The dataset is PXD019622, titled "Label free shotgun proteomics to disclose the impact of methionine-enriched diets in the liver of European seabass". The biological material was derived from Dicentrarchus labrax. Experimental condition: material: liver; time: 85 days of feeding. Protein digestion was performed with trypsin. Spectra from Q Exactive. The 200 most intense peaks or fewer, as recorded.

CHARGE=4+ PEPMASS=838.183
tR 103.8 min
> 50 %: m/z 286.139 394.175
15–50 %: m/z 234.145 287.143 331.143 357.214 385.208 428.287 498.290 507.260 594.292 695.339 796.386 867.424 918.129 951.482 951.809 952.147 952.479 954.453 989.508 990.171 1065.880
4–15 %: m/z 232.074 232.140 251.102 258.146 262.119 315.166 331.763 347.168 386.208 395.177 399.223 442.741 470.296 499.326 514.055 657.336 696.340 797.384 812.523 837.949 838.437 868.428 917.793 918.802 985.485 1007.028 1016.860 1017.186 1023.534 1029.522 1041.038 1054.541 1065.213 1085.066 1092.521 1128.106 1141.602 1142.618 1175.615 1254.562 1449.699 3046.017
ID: GVEVLTGMSRPVQLSDRETLLNSATTSLC[+57.0215]SK (99%)
Modified residues: carbamidomethylation on C29; Molecular formula: C139H241N41O50S2; Calculated monoisotopic mass: 3348.7017 Da; Matched intensity: 65%; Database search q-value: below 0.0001; Species: Dicentrarchus labrax; Measured neutral mass: 3348.703 Da; Stretches of unproven order: G1-V2, G7-L20, S30-K31
Peak labels: 234.15 (y2) | 258.15 (a3) | 286.14 (b3) | 287.14 (b3 M+1) | 315.17 (int LNS) | 357.21 (a4) | 385.21 (b4) | 386.21 (b4 M+1) | 394.18 (y3) | 395.18 (y3 M+1) | 470.30 (a5) | 498.29 (b5) | 507.26 (y4) | 594.29 (y5) | 695.34 (y6) | 696.34 (y6 M+1) | 796.39 (y7) | 797.38 (y7 M+1) | 867.42 (y8) | 868.43 (y8 M+1) | 917.79 (y25^3) | 918.13 (y25^3 M+1) | 951.48 (y26^3) | 951.81 (y26^3 M+1) | 952.15 (y26^3 M+2) | 952.48 (y26^3 M+3) | 954.45 (y9) | 989.51 (y18-18^2) | 1065.21 (y29^3) | 1085.07 (b20^2) | 1141.60 (b21^2)